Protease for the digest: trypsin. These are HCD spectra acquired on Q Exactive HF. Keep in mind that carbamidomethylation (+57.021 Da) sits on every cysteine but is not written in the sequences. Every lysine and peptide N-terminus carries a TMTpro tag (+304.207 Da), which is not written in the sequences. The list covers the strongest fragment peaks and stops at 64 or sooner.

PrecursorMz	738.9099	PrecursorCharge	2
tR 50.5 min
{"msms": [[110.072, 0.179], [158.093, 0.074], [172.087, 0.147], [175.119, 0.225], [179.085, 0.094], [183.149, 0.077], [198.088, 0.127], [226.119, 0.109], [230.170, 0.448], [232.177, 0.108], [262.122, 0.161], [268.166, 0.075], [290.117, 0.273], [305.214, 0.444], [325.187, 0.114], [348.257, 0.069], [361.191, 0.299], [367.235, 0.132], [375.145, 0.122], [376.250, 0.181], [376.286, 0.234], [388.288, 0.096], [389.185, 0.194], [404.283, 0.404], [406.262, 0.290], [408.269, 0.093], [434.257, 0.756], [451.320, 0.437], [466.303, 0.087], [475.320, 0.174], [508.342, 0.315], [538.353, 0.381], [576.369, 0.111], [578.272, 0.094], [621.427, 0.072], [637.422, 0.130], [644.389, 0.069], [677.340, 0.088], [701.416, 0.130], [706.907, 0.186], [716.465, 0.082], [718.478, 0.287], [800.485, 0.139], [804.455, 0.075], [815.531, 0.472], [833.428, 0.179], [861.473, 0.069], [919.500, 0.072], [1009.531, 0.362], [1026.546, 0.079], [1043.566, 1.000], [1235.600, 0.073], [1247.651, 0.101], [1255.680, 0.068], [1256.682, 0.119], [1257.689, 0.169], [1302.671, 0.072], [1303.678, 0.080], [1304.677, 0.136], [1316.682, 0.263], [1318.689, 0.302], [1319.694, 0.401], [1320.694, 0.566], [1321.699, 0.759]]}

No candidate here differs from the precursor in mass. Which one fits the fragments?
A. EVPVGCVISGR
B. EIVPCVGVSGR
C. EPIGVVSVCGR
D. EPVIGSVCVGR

C - EPIGVVSVCGR. How many b and y ions match? 3 for A, 3 for B, 9 for C and 5 for D.

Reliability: 99%
Annotation:
  158.09 y1-17
  175.12 y1
  268.17 PIG internal
  305.21 whole tag
  367.24 PIGV internal
  375.15 y3-17
  406.26 a1
  434.26 b1
  466.30 PIGVV internal
  578.27 y5
  644.39 b3
  677.34 y6
  701.42 b4
  800.49 b5
  833.43 y8
  1026.55 y10-17
  1043.57 y10
Likely also present: AVTGGGGGGGGSDVELVSK (3+, m/z 738.07): y1 451.32, b2 475.32, y2 538.35, b3 576.37, y3 637.42, b7 804.46, b8 861.47